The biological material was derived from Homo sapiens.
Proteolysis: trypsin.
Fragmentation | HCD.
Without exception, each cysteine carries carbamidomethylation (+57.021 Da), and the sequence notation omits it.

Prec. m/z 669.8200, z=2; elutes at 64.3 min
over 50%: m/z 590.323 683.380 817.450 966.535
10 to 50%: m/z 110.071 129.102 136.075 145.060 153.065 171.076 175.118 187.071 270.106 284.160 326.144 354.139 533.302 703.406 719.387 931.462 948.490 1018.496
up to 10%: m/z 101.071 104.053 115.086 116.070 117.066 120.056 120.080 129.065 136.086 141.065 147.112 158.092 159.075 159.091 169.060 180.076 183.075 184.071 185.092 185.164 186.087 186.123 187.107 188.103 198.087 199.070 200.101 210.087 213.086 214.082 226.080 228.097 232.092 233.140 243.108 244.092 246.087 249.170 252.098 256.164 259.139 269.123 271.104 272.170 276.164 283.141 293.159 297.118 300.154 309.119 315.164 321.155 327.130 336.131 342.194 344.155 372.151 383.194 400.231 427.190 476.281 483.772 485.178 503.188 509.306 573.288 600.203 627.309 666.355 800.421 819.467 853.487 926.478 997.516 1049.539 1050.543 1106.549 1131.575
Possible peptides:
1) SGSGTMNLGGSLTR as its M+1 isotope: good
Elemental formula: C52H92N18O21S | Calculated mass: 1336.6405 Da | Share of listed intensity explained: 40% | Species: Homo sapiens | Observed mass: 1337.625 Da (M+1 peak) | Residues whose order the peaks leave open: S1-G2, S11-L12
Explained peaks:
175.118 y1
276.164 y2
476.281 y4
533.302 y5
590.323 y6
703.406 y7
817.450 y8
948.490 y9
1049.539 y10
1106.549 y11
145.060 b2
232.092 b3
158.092 y1-NH3
259.139 y2-NH3
800.421 y8-NH3
931.462 y9-NH3
214.082 b3-H2O
271.104 b4-H2O
372.151 b5-H2O
503.188 b6-H2O
117.066 a2
315.164 int LGGS
104.053 Imm-M
1050.543 y10 M+1